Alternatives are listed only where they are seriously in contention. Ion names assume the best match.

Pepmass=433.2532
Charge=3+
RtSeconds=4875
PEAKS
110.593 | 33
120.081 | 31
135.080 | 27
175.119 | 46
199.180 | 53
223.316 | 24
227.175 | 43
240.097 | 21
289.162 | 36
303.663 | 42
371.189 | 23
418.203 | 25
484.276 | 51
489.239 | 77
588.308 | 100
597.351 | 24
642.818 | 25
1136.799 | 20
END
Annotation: 175.119 [y1 +R]; 289.162 [y2 +N]; 418.203 [y3 +E]; 489.239 [y4 +A]; 588.308 [y5 +V]; 227.175 [b2 +LL]; 484.276 [b4 +EQ]; 597.351 [b5 +I]; 199.180 [a2]; 371.189 [int. LEQ]
Candidates:
1. LLEQILVAENR 99%
Molecular formula: C57H100N16O18 | Calculated monoisotopic mass: 1296.7402 Da | Mass error: -1.8 ppm | Matched intensity: 68% | Protein's organism: Homo sapiens | Measured neutral mass: 1296.738 Da | Order taken from the database: E3-Q4

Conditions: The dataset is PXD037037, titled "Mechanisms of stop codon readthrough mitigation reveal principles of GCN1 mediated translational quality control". The study's record names Caenorhabditis elegans and Homo sapiens. Protease for the digest: trypsin. Mass spectrometer: Q Exactive HF. Fragmentation method: HCD.